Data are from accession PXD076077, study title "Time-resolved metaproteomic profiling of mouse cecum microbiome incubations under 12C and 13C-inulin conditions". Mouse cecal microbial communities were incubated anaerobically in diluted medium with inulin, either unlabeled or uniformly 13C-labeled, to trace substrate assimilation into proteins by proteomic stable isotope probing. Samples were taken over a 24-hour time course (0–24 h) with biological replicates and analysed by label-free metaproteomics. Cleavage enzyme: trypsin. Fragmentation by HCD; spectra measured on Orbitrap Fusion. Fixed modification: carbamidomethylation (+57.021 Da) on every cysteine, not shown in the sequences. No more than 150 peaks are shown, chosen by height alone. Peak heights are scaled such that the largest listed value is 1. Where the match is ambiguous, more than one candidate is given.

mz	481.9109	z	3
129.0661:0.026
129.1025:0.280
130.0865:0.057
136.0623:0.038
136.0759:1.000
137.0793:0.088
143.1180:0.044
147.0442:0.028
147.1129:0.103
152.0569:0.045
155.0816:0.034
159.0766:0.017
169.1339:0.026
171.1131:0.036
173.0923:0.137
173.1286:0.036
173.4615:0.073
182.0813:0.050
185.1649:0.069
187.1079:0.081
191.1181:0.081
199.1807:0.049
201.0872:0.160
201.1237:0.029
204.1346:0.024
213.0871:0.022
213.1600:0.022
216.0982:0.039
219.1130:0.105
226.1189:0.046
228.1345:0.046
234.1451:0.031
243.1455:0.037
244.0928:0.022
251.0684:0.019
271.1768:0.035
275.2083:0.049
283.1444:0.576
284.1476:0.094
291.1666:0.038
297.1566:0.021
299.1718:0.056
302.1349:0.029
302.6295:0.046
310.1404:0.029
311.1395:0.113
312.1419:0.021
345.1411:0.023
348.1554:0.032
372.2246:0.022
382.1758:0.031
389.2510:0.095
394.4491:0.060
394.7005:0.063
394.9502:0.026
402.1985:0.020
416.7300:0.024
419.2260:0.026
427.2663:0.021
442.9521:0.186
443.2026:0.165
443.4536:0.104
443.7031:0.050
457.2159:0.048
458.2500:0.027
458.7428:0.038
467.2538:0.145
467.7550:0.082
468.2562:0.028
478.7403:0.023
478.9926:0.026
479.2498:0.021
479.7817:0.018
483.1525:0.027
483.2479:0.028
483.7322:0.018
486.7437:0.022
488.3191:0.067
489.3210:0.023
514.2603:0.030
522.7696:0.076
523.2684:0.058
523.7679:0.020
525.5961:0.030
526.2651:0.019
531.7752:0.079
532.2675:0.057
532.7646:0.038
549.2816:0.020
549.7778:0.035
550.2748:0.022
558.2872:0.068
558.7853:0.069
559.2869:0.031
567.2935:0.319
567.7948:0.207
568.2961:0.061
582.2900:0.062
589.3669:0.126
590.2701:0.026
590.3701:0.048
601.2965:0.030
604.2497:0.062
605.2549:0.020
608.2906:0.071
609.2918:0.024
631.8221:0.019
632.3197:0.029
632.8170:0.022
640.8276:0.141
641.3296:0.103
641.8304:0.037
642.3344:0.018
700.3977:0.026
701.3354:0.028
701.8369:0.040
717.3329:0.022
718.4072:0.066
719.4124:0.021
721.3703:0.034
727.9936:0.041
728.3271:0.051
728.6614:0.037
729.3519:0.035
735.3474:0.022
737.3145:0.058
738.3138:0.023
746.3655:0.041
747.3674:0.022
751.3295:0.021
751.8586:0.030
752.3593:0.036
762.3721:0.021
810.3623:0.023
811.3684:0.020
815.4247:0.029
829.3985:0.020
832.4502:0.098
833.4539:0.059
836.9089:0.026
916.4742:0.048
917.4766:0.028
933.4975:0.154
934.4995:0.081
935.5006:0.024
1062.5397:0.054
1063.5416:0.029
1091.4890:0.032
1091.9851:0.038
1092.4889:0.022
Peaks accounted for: y1 +K = 147.1129, y2 +K = 275.2083, y3 +N = 389.2510, y4 +V = 488.3191, y5 +T = 589.3669, y6 +E = 718.4072, y7 +N = 832.4502, y7++ = 416.7300, y8 +T = 933.4975, y8++ = 467.2538, y9 +E = 1062.5397, y9++ = 531.7752, y10++ +A = 567.2935, y11++ +F = 640.8276, b2 +YF = 311.1395, b3 +A = 382.1758, y1-H2O = 129.1025, y1-NH3 = 130.0865, y3-NH3 = 372.2246, y6-H2O = 700.3977, y7-NH3 = 815.4247, y8-NH3 = 916.4742, y8-H2O++ = 458.2500, y8-NH3++ = 458.7428, y9-H2O++ = 522.7696, y10-H2O++ = 558.2872, y10-NH3++ = 558.7853, y11-H2O++ = 631.8221, y11-NH3++ = 632.3197, a2 = 283.1444, AE-CO internal = 173.0923, TV-CO internal = 173.1286, FA-CO internal = 191.1181, AE internal = 201.0872, TV internal = 201.1237, TN internal = 216.0982, FA internal = 219.1130, NK internal = 243.1455, NE internal = 244.0928, AET internal = 302.1349, ETN internal = 345.1411, FAE internal = 348.1554, imm Y = 136.0759, imm Y 13C = 137.0793, a2 13C = 284.1476, b2 13C = 312.1419, y8++ 13C = 467.7550, y8++ 13C2 = 468.2562, y4 13C = 489.3210, y9-H2O++ 13C = 523.2684, y9-H2O++ 13C2 = 523.7679, y10-NH3++ 13C = 559.2869, y10++ 13C = 567.7948, y10++ 13C2 = 568.2961, y5 13C = 590.3701, y11-NH3++ 13C = 632.8170, y11++ 13C = 641.3296, y11++ 13C2 = 641.8304, y11++ 13C3 = 642.3344, y6 13C = 719.4124, y7 13C = 833.4539, y8-NH3 13C = 917.4766, y8 13C = 934.4995, y8 13C2 = 935.5006, y9 13C = 1063.5416
Ranking:
* YFAETNETVNKK (confident, 99%)
Modifications: none
Share of listed intensity explained: 64%
Backbone bonds with an ion: 11 of 11
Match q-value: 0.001
Specificity: one end was not made by the enzyme
Order taken from the database: none